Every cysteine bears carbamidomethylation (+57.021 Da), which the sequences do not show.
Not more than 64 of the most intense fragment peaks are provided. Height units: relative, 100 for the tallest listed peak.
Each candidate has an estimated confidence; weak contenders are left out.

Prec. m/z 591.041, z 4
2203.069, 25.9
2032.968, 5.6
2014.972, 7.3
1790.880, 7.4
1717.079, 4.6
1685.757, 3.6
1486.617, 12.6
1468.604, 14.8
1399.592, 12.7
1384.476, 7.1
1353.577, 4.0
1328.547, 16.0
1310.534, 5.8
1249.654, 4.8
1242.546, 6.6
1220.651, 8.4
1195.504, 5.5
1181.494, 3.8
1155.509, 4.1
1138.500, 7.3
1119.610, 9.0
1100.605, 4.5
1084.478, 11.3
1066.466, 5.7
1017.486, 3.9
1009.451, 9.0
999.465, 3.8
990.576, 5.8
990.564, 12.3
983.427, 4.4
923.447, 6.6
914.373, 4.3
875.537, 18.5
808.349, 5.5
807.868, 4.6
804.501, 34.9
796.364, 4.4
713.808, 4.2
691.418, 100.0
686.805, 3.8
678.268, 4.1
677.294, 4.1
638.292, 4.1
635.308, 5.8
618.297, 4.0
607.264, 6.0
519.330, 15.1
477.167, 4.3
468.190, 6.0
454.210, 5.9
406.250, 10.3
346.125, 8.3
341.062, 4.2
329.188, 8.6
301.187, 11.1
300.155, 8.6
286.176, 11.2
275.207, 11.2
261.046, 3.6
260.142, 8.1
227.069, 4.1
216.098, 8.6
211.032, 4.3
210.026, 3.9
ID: no confident match
Measured neutral mass: 2360.135 Da

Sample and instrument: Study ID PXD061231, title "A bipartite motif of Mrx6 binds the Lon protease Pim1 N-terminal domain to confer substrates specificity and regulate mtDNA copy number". Source organism: Saccharomyces cerevisiae. Recorded for this sample: material: mitochondria. Cleaved with trypsin. These spectra were measured on impact II. Charge deconvolution was applied to those fragments whose charge was readable.